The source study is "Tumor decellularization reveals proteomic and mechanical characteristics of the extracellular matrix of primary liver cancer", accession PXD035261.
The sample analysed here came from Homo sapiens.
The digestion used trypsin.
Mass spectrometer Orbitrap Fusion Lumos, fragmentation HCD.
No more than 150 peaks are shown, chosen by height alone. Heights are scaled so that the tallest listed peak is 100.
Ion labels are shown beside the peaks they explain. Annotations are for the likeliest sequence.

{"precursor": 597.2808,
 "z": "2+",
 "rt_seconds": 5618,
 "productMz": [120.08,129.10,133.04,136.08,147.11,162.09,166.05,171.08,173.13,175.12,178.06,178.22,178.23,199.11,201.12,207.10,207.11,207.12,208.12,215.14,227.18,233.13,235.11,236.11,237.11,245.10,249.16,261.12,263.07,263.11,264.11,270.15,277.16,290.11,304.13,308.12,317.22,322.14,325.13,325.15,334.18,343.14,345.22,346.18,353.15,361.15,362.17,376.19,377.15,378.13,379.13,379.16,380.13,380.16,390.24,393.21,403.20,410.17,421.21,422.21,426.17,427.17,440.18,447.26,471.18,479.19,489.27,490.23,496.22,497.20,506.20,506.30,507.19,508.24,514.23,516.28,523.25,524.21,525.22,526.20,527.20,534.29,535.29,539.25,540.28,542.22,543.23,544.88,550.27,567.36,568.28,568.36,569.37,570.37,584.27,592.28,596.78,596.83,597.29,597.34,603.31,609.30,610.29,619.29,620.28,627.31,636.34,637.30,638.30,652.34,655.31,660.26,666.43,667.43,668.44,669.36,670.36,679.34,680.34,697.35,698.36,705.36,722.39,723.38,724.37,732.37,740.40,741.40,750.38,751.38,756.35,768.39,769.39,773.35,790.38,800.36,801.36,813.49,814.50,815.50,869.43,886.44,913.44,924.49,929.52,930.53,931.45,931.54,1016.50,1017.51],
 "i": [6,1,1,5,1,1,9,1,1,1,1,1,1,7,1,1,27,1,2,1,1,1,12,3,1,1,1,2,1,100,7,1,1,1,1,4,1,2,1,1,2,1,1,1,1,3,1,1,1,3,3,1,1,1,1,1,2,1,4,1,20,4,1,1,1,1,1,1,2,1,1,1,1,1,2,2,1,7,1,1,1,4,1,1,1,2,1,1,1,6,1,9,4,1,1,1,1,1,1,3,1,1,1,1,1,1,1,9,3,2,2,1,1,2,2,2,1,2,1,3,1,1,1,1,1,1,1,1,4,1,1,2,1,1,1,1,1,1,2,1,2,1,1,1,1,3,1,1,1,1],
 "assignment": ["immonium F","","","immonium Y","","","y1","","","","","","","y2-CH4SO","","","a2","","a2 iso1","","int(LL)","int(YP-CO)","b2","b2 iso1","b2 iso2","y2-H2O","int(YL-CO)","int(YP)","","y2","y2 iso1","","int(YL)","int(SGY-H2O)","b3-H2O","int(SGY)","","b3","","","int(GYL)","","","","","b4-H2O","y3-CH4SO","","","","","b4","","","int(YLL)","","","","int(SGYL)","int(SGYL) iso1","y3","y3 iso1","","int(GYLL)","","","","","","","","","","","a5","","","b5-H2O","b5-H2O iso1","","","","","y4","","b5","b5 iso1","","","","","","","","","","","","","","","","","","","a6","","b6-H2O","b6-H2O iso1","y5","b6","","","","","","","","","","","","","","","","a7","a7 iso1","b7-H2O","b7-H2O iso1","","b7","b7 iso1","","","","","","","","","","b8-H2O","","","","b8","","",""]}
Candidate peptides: {"SFSGYLLYPM[Oxidation]": "95%"}
Elemental formula: C57H80N10O16S | Theoretical neutral mass: 1192.5474 Da | Precursor mass error: -0.3 ppm | Intensity explained: 69% | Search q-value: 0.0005 | Source protein: Collagen alpha-1(VIII) chain (COL8A1, P27658) | Protein positions: 735-744 | Protein's organism: Homo sapiens | Neutral mass: 1192.547 Da | Termini: one end was not made by the enzyme